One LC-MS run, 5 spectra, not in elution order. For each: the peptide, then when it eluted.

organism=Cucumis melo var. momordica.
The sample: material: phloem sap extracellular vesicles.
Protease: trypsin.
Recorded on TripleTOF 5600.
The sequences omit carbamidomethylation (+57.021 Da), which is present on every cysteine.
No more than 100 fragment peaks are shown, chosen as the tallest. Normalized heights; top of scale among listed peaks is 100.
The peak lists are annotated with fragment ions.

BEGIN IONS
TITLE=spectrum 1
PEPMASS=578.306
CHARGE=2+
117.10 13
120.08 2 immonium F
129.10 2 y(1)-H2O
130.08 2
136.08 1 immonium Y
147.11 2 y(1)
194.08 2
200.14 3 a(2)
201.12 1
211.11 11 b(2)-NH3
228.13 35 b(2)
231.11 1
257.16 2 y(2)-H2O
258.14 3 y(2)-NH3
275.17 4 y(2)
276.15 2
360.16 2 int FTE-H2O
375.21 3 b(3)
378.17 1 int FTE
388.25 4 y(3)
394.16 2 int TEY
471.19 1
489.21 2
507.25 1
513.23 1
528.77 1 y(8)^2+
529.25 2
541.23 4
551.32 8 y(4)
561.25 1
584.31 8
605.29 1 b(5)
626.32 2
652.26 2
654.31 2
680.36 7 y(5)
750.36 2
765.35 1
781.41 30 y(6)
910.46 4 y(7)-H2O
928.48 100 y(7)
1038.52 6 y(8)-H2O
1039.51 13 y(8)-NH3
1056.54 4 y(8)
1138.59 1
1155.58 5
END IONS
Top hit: VQFTEYIQK
Conf.: firm
Next best: nothing close
Eluted at 27.9 min

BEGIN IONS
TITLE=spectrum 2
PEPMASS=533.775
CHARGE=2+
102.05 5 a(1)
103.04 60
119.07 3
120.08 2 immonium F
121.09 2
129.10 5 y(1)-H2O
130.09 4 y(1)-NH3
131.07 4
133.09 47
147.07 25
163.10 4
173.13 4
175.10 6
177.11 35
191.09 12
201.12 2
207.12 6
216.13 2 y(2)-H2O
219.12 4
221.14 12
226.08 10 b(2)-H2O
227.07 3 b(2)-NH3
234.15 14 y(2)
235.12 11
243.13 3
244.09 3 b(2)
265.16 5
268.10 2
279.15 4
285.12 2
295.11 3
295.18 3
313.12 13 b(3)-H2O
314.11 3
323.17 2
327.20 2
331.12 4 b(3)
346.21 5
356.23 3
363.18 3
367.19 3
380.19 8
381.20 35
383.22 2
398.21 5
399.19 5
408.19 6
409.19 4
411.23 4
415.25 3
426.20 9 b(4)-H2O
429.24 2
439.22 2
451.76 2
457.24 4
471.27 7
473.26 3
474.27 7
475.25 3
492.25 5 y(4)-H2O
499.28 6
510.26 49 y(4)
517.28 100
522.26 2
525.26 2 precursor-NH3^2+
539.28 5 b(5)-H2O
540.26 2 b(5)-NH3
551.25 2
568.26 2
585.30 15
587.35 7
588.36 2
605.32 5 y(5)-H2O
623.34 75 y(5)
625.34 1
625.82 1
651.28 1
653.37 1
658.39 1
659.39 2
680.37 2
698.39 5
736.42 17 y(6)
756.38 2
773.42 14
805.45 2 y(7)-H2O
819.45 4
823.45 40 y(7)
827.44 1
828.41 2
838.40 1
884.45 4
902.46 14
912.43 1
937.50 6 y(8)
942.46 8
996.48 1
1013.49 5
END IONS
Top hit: ENSLLEFSK
Conf.: firm
Next best: nothing close
Eluted at 29.9 min

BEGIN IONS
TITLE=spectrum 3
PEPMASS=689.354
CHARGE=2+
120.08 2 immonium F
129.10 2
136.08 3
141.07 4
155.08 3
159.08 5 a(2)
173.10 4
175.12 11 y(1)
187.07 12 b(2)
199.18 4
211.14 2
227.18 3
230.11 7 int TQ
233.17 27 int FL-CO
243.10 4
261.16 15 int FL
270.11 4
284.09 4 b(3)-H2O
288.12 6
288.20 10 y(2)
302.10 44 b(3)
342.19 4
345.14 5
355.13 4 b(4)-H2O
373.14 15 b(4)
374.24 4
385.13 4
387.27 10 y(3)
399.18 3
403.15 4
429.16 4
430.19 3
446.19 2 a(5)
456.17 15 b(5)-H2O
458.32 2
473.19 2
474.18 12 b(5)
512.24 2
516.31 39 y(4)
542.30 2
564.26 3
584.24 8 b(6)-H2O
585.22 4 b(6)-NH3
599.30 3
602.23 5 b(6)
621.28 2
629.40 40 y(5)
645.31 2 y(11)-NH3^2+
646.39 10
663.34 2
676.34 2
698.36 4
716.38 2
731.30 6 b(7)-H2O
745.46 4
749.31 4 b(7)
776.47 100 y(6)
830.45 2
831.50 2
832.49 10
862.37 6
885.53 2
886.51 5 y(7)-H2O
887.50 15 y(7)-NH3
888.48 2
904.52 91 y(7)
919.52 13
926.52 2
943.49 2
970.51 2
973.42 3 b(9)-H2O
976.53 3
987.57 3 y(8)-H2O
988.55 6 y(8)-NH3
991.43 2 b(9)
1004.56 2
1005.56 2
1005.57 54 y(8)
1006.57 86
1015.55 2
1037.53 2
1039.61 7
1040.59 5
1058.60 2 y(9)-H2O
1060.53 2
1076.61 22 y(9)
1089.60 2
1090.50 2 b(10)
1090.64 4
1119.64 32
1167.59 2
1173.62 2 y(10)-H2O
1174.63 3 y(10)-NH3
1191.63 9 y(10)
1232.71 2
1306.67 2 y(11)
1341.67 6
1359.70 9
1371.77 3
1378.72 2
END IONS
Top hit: ADDATQFLEVIR
Conf.: firm
Next best: nothing close
Eluted at 37.0 min

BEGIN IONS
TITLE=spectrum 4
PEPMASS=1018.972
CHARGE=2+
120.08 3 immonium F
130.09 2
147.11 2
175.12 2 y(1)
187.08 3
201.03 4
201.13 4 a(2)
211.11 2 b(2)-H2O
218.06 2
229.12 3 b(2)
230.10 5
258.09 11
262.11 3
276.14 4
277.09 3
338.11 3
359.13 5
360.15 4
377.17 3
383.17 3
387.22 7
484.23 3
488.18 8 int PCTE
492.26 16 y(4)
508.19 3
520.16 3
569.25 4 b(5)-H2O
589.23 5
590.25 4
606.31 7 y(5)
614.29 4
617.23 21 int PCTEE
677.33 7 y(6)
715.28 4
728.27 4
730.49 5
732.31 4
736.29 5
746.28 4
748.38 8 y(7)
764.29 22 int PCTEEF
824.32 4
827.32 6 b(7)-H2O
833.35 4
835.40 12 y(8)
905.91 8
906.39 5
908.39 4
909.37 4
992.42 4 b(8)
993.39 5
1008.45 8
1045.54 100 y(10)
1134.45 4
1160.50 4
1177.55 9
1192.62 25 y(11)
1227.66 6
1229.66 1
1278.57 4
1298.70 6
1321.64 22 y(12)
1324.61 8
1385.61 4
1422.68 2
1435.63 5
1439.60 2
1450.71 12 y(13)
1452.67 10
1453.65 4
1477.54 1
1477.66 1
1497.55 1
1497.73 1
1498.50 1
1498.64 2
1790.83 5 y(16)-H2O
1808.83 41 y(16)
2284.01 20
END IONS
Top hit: EVPCTEEFPLSAANPYGR
Conf.: firm
Next best: nothing close
Eluted at 33.7 min

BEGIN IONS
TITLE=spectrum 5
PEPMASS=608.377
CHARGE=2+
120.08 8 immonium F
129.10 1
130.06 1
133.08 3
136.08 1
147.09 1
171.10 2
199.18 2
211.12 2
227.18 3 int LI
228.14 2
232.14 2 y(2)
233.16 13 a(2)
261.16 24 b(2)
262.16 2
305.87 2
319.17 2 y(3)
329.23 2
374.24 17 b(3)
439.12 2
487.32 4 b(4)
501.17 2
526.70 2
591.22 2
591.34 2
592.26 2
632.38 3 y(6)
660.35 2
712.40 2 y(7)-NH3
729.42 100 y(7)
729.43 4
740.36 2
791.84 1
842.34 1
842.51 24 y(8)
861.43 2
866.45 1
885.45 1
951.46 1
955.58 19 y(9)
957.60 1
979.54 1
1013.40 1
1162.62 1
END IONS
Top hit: FLILPSLLSGR
Conf.: firm
Next best: nothing close
Eluted at 45.7 min